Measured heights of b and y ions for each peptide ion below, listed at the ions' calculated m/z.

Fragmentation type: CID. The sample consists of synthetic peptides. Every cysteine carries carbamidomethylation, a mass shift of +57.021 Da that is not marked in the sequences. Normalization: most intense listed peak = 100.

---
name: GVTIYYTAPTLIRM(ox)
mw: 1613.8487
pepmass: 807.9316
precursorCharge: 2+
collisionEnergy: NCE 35
peak_mz: [258.1448,322.1544,371.2289,409.2336,435.2384,459.7575,534.2922,548.3225,622.8208,649.3702,679.3629,697.3555,725.4086,729.8867,746.4229,779.4209,798.4033,817.4600,869.4404,918.5077,1067.5408,1081.5710,1180.6249,1244.6344,1293.7089]
int: [3,11,4,1,4,2,7,3,3,5,16,13,37,8,100,13,50,30,24,36,1,30,3,19,12]
annotation: ["b3","y2","b4","y7++","y3","y8++","b5","y4","y10++","y5","y11++","b6","b13++","y12++","y6","y13++","b7","y7","b8","y8","b10","y9","b11","y10","b12"]

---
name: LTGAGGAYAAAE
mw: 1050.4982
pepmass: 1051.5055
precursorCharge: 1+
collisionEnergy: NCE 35
peak_mz: [524.2351,528.2776,652.2937,691.3409,709.3151,762.3781,780.3522,833.4152,837.3737,904.4523,938.4214]
int: [3,7,13,20,8,45,5,82,32,100,3]
annotation: ["y5","b7","y7","b8","y8","b9","y9","b10","y10","b11","y11"]

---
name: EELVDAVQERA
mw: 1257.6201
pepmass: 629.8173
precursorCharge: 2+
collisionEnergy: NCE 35
peak_mz: [246.1561,259.0925,372.1765,375.1987,444.2327,471.2449,500.7747,503.2572,565.2960,585.2935,586.2719,602.3256,657.3090,673.3628,756.3774,788.3897,884.4360,1000.5422,1013.4786]
int: [5,1,3,10,2,13,3,43,1,100,59,28,10,17,21,35,8,2,6]
annotation: ["y2","b2","b3","y3","y8++","b4","y9++","y4","y10++","b10++","b5","y5","b6","y6","b7","y7","b8","y9","b9"]

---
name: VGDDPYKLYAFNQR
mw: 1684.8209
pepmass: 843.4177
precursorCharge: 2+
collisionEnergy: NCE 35
peak_mz: [272.1241,303.1775,387.1510,388.1847,417.2205,484.2038,520.2878,564.2889,601.8195,635.3260,647.2672,650.3458,707.8593,756.3619,765.3728,775.3621,793.8835,798.3893,888.4462,911.4734,1039.5684,1051.5095,1122.5466,1202.6317,1269.6150,1299.6844,1383.6580,1511.7166]
int: [1,1,9,2,6,8,10,21,6,41,12,100,42,1,9,13,11,95,15,80,26,14,8,7,4,23,2,2]
annotation: ["b3","y2","b4","b7++","y3","b5","y8++","y4","y9++","y5","b6","y10++","y11++","b13++","y12++","b7","y13++","y6","b8","y7","y8","b9","b10","y9","b11","y10","b12","b13"]

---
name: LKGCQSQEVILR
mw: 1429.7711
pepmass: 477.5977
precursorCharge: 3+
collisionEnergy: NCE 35
peak_mz: [175.1190,201.1472,242.1863,250.6814,288.2030,294.1521,315.2027,337.6682,379.2320,401.2871,422.7480,459.2384,466.2187,486.7773,500.3555,515.7529,566.7926,572.2950,587.2970,595.3033,629.3981,659.3508,674.3290,757.4567,802.3876,844.4887,931.4302,1030.4987]
int: [7,2,17,5,24,2,4,5,9,93,12,7,100,2,64,27,2,10,15,28,75,6,15,8,7,2,7,1]
annotation: ["y1","y3++","b2","y4++","y2","b5++","y5++","b6++","y6++","y3","y7++","b4","b8++","y8++","y4","b9++","y9++","b10++","b5","y10++","y5","y11++","b6","y6","b7","y7","b8","b9"]

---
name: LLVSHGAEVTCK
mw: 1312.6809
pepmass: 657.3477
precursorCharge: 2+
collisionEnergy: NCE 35
peak_mz: [227.1754,307.1435,326.2438,408.1911,413.2758,451.2134,494.7295,504.2797,507.2596,544.2637,550.3348,584.2950,600.8057,607.3562,636.3021,707.3392,764.3607,807.4359,901.4196,906.5043,988.4517,1007.5520,1087.5200,1167.5826]
int: [25,12,19,25,12,50,50,6,25,100,25,25,44,25,31,19,88,31,44,25,69,6,25,19]
annotation: ["b2","y2","b3","y3","b4","y8++","y9++","b10++","y4","y10++","b5","b11++","y11++","b6","y5","y6","y7","b8","y8","b9","y9","b10","y10","b11"]

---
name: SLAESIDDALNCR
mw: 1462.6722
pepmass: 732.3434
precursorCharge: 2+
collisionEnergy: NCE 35
peak_mz: [272.1605,335.1496,374.6740,401.2031,432.1874,449.1925,488.2351,532.2455,562.2766,596.7668,601.3192,632.2853,633.3137,688.8274,716.3461,748.3406,831.3730,863.3676,902.4102,976.4517,1015.4942,1063.4836,1129.5371,1192.5262,1263.5634,1289.5677]
int: [20,21,1,10,4,74,8,3,37,11,20,39,25,1,18,31,10,100,15,33,24,50,13,20,7,4]
annotation: ["b3","y2","y6++","b4","y7++","y3","b5","y9++","y4","y10++","b6","y11++","y5","y12++","b7","y6","b8","y7","b9","y8","b10","y9","b11","y10","y11","b12"]

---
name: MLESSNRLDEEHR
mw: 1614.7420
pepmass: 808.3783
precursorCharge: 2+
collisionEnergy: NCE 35
peak_mz: [312.1779,374.1744,441.2205,466.2369,477.7412,523.7504,534.7627,570.2631,578.2787,621.7947,652.7930,662.2814,685.2900,686.3160,721.3224,742.8580,798.3741,818.3825,931.4666,1046.4935,1068.5181,1175.5361,1304.5787,1441.6376]
int: [40,2,15,2,2,1,3,75,5,32,2,4,8,10,6,2,13,2,7,100,4,32,69,36]
annotation: ["y2","b3","y3","b8++","y7++","b9++","y8++","y4","y9++","y10++","b11++","b6","y5","y11++","b12++","y12++","y6","b7","b8","b9","y8","b10","b11","b12"]

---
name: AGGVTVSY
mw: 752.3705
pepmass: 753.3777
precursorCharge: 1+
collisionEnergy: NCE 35
peak_mz: [269.1132,285.1557,368.1816,386.2034,469.2293,485.2718,572.3038,625.3192,682.3406]
int: [16,5,81,18,16,100,46,4,2]
annotation: ["y2","b4","y3","b5","y4","b6","b7","y6","y7"]

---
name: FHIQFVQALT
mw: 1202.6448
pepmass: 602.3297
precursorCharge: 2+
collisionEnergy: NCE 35
peak_mz: [233.1496,285.1346,398.2187,432.2453,486.2585,526.2772,528.7955,531.3137,542.8005,673.3456,678.3821,772.4141,806.4407,900.4727,971.5098,1084.5939]
int: [2,1,1,6,19,3,23,5,100,3,2,10,2,5,13,3]
annotation: ["y2","b2","b3","y4","b8++","b4","y9++","y5","b9++","b5","y6","b6","y7","b7","b8","b9"]

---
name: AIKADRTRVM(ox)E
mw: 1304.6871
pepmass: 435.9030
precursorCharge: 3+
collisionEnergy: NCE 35
peak_mz: [157.1153,185.1284,328.1979,404.2107,461.7242,497.2427,499.2875,561.2902,617.8323]
int: [8,2,1,5,1,21,1,100,4]
annotation: ["b3++","b2","b6++","y6++","y7++","y8++","b5","y9++","y10++"]

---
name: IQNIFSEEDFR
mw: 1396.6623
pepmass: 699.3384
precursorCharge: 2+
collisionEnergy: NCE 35
peak_mz: [242.1499,322.1874,356.1928,437.2143,469.2769,566.2569,578.7671,616.3453,642.7964,782.3315,832.4199,929.4000,961.4625,1042.4840,1076.4895,1156.5270,1223.5579]
int: [15,17,18,5,23,9,1,12,8,39,3,100,2,15,11,64,2]
annotation: ["b2","y2","b3","y3","b4","y4","y9++","b5","y10++","y6","b7","y7","b8","y8","b9","y9","b10"]